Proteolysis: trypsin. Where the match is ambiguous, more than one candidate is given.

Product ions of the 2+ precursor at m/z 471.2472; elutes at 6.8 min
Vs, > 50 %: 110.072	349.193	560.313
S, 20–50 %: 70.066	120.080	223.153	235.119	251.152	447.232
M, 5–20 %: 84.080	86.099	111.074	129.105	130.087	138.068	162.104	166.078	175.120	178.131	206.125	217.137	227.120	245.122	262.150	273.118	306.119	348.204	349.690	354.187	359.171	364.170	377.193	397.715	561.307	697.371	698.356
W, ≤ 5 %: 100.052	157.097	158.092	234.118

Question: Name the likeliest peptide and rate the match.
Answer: FPHLANSR
Reliability: firm, 99%

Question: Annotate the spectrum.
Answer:
70.066 → Imm-P
86.099 → Imm-L/I
110.072 → Imm-H
111.074 → Imm-H isotope
120.080 → Imm-F
158.092 → y1-NH3
175.120 → y1
217.137 → a2
223.153 → int(HL-CO)
227.120 → b2-H2O
235.119 → int(PH)
245.122 → b2
251.152 → int(HL)
262.150 → y2
273.118 → int(ANS)
348.204 → int(PHL)
349.193 → y6^2
349.690 → y6^2 isotope
354.187 → a3
359.171 → y3-NH3
364.170 → b3-H2O
397.715 → y7^2
447.232 → y4
560.313 → y5
561.307 → y5 isotope
697.371 → y6

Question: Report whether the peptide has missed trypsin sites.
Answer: No missed sites.